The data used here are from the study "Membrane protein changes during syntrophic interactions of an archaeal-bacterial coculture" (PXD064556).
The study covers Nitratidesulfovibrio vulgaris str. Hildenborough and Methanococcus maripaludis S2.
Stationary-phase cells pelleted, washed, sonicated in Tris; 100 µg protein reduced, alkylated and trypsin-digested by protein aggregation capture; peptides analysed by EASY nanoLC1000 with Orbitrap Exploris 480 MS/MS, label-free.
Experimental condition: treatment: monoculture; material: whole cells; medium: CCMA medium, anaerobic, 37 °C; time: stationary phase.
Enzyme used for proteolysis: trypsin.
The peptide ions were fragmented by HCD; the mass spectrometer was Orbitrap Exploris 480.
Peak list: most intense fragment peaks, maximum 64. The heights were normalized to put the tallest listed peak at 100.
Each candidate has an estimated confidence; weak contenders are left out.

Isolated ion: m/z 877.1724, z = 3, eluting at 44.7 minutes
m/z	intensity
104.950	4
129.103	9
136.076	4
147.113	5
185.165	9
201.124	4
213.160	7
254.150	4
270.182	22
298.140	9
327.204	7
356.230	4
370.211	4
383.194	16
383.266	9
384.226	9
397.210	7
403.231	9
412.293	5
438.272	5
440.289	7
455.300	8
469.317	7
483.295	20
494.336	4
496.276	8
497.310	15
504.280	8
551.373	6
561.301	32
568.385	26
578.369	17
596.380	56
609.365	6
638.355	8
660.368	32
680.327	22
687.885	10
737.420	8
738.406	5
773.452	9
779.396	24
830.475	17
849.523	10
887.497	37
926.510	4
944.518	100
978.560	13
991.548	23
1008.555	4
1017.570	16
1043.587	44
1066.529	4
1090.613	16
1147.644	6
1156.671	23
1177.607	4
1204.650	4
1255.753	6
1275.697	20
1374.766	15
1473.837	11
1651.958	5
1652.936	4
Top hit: GVLLGGVPGVEPAEVVIVGGGIVGTNAAK
Confidence in the match: 99%
Chemical formula: C118H201N31O36
Error: +3.9 ppm
Bond coverage: 20 of 28
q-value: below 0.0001
Fragment annotation: 129.10 -> a(2), 147.11 -> y(1), 185.17 -> internal-VL-CO, 201.12 -> y(2)-NH3, 213.16 -> internal-VL, 254.15 -> internal-GVP, 270.18 -> b(3), 298.14 -> internal-EPA, 327.20 -> internal-LGGV, 383.19 -> internal-PGVE, 383.27 -> b(4), 397.21 -> internal-VEPA, 403.23 -> y(4), 412.29 -> a(5), 440.29 -> b(5), 469.32 -> a(6), 496.28 -> internal-PAEVV, 497.31 -> b(6), 504.28 -> y(5), 561.30 -> y(6), 568.39 -> a(7), 578.37 -> b(7)-H2O, 596.38 -> b(7), 609.37 -> internal-PAEVVI, 660.37 -> y(7), 773.45 -> y(8), 830.48 -> y(9), 849.52 -> b(10), 887.50 -> y(10), 926.51 -> y(11)-H2O, 944.52 -> y(11), 978.56 -> b(11), 1008.56 -> y(22)-H2O^2, 1017.57 -> y(22)^2, 1043.59 -> y(12), 1156.67 -> y(13), 1275.70 -> b(14), 1374.77 -> b(15), 1473.84 -> b(16)